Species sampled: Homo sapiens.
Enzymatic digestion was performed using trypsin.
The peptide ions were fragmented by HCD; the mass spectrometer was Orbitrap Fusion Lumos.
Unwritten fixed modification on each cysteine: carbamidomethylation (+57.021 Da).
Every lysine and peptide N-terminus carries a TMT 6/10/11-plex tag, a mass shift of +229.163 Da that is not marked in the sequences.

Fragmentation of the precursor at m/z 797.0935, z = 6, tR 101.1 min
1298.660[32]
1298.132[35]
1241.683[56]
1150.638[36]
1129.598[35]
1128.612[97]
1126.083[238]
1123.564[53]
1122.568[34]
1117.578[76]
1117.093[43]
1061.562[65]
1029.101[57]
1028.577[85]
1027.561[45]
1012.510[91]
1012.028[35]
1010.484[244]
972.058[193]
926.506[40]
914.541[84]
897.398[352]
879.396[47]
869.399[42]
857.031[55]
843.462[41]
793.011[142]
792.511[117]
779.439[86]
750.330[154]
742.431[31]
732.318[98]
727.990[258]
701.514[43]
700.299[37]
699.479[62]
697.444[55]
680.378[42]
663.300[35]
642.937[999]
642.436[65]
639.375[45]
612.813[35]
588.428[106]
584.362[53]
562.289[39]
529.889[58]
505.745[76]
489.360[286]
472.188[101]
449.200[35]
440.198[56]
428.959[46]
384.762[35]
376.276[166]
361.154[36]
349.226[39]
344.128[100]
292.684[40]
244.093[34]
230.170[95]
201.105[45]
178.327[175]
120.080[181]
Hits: {"CSEGSFLLTTFPRPVTVEPMDQLDDEEGLPEKLVIK": "high, 99%"}
Formula: C205[13C]12H349N46[15N]3O66S2; Mass error: -0.9 ppm; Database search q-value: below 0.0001; Species: Homo sapiens; Observed mass: 4776.517 Da
Peaks accounted for:
y1+ +K: 376.276
y2+ +I: 489.360
y3+ +V: 588.428
y4+ +L: 701.514
y5++ +K: 529.889
y7++ +PE: 642.937
y7+++: 428.959
y8++ +L: 699.479
y9++ +G: 727.990
y10++ +E: 792.511
y11++ +E: 857.031
y12++ +D: 914.541
y13++ +D: 972.058
b4+: 663.300
b5+ +S: 750.330
b6+ +F: 897.398
b7+ +L: 1010.484
b8+ +L: 1123.564
b16++: 1012.028
b17++ +V: 1061.562
b18++ +E: 1126.083
b5-H2O+: 732.318
b18-NH3++: 1117.578
a6+: 869.399
int. DQ: 244.093
int. PMD: 344.128
int. PMDQ: 472.188
int. PEK: 584.362
int. LPEK: 697.444
int. PMDQLD: 700.299
F immonium: 120.080
cleaved tag: 230.170
y10++ isotope: 793.011